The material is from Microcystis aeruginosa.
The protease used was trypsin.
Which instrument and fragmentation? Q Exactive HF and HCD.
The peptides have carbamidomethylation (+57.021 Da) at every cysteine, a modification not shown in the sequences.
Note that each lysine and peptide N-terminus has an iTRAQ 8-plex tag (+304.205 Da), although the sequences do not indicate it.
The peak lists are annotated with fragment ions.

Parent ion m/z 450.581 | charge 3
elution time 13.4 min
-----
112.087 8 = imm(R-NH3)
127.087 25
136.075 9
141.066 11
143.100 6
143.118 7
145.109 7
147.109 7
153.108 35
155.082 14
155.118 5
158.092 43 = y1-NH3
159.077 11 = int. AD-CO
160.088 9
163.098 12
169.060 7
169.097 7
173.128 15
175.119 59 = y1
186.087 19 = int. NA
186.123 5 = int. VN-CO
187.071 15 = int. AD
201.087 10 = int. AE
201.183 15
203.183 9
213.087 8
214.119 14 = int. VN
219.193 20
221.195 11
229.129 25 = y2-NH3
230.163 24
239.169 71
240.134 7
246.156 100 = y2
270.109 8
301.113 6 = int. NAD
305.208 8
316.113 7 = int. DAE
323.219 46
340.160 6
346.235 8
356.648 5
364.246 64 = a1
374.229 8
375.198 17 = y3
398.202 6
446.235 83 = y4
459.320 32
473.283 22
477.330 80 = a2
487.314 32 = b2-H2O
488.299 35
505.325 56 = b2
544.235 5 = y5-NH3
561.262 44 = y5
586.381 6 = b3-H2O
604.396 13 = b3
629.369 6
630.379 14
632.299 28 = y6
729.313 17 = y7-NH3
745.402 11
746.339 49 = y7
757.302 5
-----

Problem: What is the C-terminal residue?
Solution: R, that is, arginine.

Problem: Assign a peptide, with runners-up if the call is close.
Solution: SIVNADAEAR
Probability correct: 99%

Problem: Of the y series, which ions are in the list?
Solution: y1, y2, y3, y4, y5, y6 and y7.

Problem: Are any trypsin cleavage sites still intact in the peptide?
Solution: Missed cleavages: none.

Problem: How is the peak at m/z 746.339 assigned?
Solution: The ion y7 accounts for m/z 746.339: the last 7 residues (NADAEAR), charge 1+.